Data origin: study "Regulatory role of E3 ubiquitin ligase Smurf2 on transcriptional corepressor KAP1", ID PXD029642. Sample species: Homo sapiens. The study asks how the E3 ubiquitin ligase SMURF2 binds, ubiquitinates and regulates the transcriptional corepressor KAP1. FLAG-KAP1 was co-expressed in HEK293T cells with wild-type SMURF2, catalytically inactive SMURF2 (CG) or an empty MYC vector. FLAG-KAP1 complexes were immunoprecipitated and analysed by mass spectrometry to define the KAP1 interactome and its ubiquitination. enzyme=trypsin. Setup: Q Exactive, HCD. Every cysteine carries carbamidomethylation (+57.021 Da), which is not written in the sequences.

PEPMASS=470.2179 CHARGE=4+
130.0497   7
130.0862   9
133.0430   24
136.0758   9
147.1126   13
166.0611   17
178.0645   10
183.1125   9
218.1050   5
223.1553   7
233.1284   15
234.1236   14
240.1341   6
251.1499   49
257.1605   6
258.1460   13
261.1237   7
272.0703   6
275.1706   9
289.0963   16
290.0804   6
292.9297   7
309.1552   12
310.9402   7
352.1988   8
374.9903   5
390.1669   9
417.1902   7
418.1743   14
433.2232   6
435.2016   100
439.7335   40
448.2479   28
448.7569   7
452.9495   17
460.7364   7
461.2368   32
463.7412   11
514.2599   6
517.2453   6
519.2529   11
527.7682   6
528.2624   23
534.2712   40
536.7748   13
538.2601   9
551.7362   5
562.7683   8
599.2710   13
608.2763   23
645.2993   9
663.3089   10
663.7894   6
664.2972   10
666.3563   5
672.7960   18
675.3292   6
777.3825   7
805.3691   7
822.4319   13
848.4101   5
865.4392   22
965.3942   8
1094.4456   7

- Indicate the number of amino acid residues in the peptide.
  15 amino acid residues.

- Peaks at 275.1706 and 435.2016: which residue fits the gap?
  Subtraction gives 160.0310, which matches the residue mass of cysteine (C) with carbamidomethylation (160.0306).

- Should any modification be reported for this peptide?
  No, nothing to report.

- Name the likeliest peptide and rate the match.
  IHTGEKPYECEVCQK
Chance of being right: 99%

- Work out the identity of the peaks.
  y1 147.1126
y2 275.1706
y3 435.2016
y3^2+ 218.1050
y4 534.2712
y5 663.3089
b2 251.1499
b3 352.1988
b5 538.2601
b6 666.3563
b8^2+ 463.7412
b9^2+ 528.2624
b10^2+ 608.2763
b11^2+ 672.7960
y1-NH3 130.0862
y2-H2O 257.1605
y2-NH3 258.1460
y3-H2O 417.1902
y3-NH3 418.1743
y4-NH3 517.2453
y5-H2O 645.2993
b9-H2O^2+ 519.2529
b10-H2O^2+ 599.2710
b11-H2O^2+ 663.7894
a2 223.1553
internal PY-CO 233.1284
internal PY 261.1237
internal EC-H2O 272.0703
internal CQ 289.0963
internal EC 290.0804
internal PYE 390.1669
Imm-C(cam) 133.0430
Imm-Y 136.0758
b11-H2O^2+ iso1 664.2972

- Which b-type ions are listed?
  b2, b3, b5, b6, b8, b9, b10 and b11.

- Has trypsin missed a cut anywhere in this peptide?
  Zero.

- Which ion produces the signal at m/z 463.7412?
  m/z: 463.7412 | Ion: b8^2+ | Description: the first 8 residues (IHTGEKPY), charge 2+